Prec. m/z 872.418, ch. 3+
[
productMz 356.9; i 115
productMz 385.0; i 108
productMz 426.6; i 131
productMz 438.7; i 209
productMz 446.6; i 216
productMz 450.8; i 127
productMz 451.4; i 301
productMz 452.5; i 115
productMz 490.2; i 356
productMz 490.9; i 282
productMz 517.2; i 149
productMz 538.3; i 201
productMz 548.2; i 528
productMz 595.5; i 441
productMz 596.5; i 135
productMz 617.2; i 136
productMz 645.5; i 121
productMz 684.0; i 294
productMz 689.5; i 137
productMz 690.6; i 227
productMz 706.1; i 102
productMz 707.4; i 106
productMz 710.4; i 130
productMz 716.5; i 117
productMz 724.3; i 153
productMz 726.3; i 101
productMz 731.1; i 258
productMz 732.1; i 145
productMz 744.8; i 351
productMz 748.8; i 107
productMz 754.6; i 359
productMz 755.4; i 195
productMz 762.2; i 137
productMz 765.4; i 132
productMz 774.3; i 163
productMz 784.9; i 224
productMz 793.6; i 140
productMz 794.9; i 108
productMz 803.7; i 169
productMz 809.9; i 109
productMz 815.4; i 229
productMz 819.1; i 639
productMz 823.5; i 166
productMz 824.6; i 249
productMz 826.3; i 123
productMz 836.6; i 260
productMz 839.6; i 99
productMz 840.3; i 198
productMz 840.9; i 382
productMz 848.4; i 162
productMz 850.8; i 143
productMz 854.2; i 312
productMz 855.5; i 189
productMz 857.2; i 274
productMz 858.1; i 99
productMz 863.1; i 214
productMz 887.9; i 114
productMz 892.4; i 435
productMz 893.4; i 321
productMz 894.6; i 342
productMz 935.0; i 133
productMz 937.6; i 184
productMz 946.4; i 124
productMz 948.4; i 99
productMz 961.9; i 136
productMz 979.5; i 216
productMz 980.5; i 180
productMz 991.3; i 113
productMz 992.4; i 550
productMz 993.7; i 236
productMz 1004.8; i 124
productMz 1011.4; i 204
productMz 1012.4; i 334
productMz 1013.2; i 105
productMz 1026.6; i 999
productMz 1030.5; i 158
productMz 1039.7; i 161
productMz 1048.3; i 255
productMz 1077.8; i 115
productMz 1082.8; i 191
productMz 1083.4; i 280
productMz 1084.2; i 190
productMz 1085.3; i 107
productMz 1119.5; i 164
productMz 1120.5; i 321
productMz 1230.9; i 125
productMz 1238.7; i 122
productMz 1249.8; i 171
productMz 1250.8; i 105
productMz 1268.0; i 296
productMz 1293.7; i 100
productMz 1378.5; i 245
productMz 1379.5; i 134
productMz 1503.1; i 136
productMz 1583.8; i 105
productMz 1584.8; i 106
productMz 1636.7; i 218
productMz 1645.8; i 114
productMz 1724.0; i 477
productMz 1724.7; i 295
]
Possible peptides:
1. [+304.2071]-EN[+0.9840]GTDAVQEEEESPAEGSK[+304.2071] | very high, 98%
PTMs: a TMTpro tag on the N-terminus, deamidation on N2 and a TMTpro tag on K19 | Molecular formula: C95[13C]14H173N23[15N]4O46 | Theoretical neutral mass: 2614.2379 Da | Intensity explained: 29% | Backbone bonds with an ion: 11 of 18 | Taxon: Mus musculus | Residues the ladder does not order: E1-V7, P14-A15
Annotated peaks:
- 451.4: y(1)
- 452.5: y(1) M+1
- 490.2: y(7)(2+)
- 538.3: y(2)
- 595.5: y(3)
- 596.5: y(3) M+1
- 684.0: y(10)(2+)
- 707.4: b(4) or y(4)-NH3
- 724.3: y(4)
- 748.8: y(11)(2+)
- 754.6: b(11)(2+)
- 819.1: b(12)(2+)
- 892.4: y(6)
- 937.6: b(15)-H2O(2+)
- 979.5: y(7)
- 992.4: b(7)
- 1039.7: b(17)(2+)
- 1120.5: b(8)
- 1378.5: b(10)
- 1379.5: b(10) M+1
- 1636.7: b(12)
- 1724.0: b(13)

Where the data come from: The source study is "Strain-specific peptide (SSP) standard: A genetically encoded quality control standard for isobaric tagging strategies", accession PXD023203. The sample comes from Mus musculus. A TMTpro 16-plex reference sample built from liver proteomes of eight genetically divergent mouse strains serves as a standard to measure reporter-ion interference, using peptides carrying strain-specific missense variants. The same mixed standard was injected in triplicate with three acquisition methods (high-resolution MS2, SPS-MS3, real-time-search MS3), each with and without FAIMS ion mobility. Recorded for this sample: material: liver; mixed channels: liver from 8 mouse strains (129S1/SvImJ, A/J, C57BL/6J, CAST/EiJ, NOD/ShiLtJ, NZO/HlLtJ, PWK/PhJ, WSB/EiJ). Proteins were proteolysed with trypsin. How were the spectra acquired? On Orbitrap Eclipse, using CID. Fragments were measured at unit resolution, so match them within 0.5 m/z.